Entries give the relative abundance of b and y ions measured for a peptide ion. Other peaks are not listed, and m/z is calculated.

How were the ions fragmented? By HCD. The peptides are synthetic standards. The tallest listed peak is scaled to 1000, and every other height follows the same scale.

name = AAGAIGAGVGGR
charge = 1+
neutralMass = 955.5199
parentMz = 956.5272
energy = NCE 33
#Ion m/z	INTENSITY	Annotation
143.081	22	b2
175.119	647	y1
200.103	274	b3
232.140	93	y2
271.140	1000	b4
289.162	203	y3
384.224	275	b5
388.230	160	y4
441.246	315	b6
445.252	291	y5
512.283	197	b7
516.289	164	y6
569.304	365	b8
573.310	301	y7
668.373	200	b9
686.394	125	y8
725.394	52	b10
757.432	73	y9
782.416	32	b11
814.453	149	y10
885.490	56	y11

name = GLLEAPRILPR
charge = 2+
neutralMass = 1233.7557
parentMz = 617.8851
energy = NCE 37
#Ion m/z	INTENSITY	Annotation
171.113	388	b2
175.119	403	y1
272.172	246	y2
284.197	342	b3
327.724	10	y5++
369.219	15	b7++
376.250	205	y6++
385.256	153	y3
411.769	1000	y7++
413.239	107	b4
425.761	5	b8++
476.290	73	y8++
484.277	34	b5
498.340	148	y4
532.832	145	y9++
589.374	49	y10++
654.441	5	y5
737.430	113	b7
751.494	68	y6
822.531	150	y7
850.515	83	b8
951.573	54	y8
963.599	174	b9
1060.651	55	b10
1064.657	18	y9

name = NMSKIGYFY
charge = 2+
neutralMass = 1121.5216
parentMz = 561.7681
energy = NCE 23
#Ion m/z	INTENSITY	Annotation
182.081	398	y1
246.091	304	b2
329.150	207	y2
333.123	29	b3
397.697	12	b7++
439.226	7	y7++
461.218	12	b4
471.231	51	b8++
492.213	13	y3
504.747	79	y8++
549.234	11	y4
574.302	31	b5
631.323	17	b6
662.318	43	y5
790.413	97	y6
794.387	162	b7
877.445	1000	y7
941.455	218	b8
1008.486	38	y8

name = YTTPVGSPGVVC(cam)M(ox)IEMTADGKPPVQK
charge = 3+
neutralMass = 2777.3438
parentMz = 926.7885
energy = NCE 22
#Ion m/z	INTENSITY	Annotation
265.118	485	b2
366.166	313	b3
562.287	211	b5
568.345	916	y5
706.341	337	b7
707.374	718	y13++
1037.012	900	y19++
1080.529	335	y20++
1109.039	668	y21++
1207.100	1000	y23++

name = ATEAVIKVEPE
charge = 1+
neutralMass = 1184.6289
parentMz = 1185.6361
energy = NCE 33
#Ion m/z	INTENSITY	Annotation
148.060	31	y1
173.092	125	b2
245.113	105	y2
302.135	325	b3
373.172	1000	b4
374.156	21	y3
472.240	909	b5
585.324	208	b6
601.319	136	y5
713.419	46	b7
714.403	46	y6
812.488	377	b8
813.472	7	y7
941.530	233	b9
1038.583	5	b10

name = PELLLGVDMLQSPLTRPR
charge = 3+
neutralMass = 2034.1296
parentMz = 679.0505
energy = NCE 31
#Ion m/z	INTENSITY	Annotation
175.119	30	y1
227.103	676	b2
272.172	27	y2
340.187	519	b3
453.271	211	b4
477.778	11	y8++
534.320	19	y9++
566.355	62	b5
599.840	210	y10++
623.376	12	b6
657.353	97	y11++
706.888	82	y12++
722.445	111	b7
735.398	1000	y13++
739.457	16	y6
791.940	800	y14++
826.489	23	y7
837.472	11	b8
848.482	556	y15++
905.024	711	y16++
969.546	269	y17++

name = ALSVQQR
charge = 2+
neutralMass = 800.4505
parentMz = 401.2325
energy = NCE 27
#Ion m/z	INTENSITY	Annotation
175.119	202	y1
185.128	210	b2
303.178	30	y2
309.172	20	y5++
431.236	192	y3
530.305	110	y4
617.337	1000	y5

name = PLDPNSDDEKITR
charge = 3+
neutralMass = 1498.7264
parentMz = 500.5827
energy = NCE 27
#Ion m/z	INTENSITY	Annotation
175.119	21	y1
211.144	147	b2
259.176	27	y4++
276.167	40	y2
323.698	92	y5++
326.171	210	b3
381.211	61	y6++
389.251	77	y3
423.224	6	b4
438.725	9	y7++
482.241	29	y8++
517.346	37	y4
537.267	16	b5
539.262	57	y9++
587.789	1000	y10++
612.791	5	b11++
624.299	11	b6
645.302	709	y11++
646.388	14	y5
663.315	5	b12++
701.844	237	y12++
739.326	21	b7
761.415	30	y6
854.353	54	b8
876.442	25	y7
963.474	39	y8
983.395	12	b9
1077.517	20	y9
1174.570	8	y10